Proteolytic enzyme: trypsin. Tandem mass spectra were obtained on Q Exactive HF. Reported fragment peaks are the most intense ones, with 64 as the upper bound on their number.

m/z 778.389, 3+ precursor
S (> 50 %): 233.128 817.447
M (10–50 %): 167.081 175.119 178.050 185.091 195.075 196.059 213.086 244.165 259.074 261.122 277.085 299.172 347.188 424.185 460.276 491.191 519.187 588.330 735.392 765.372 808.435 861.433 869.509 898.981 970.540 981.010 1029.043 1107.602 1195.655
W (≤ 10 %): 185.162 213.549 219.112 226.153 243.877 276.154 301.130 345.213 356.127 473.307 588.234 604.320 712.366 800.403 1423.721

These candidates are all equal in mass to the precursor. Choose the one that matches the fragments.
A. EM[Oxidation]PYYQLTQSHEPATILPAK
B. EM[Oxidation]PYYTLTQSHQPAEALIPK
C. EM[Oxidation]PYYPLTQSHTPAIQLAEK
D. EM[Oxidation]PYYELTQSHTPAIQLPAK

The answer is EM[Oxidation]PYYPLTQSHTPAIQLAEK, option C.

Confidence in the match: 99%
Explained peaks:
y2 276.154
y3 347.188
y4 460.276
y5 588.330
y8 869.509
y9 970.540
y10 1107.602
y15++ 817.447
y16++ 898.981
y18++ 1029.043
b2 277.085
y15-H2O++ 808.435
b2-CH4SO 213.086
b2-H2O 259.074
b3-H2O 356.127
b4-H2O 519.187
internal PY-CO 233.128
internal PY 261.122
internal PYY 424.185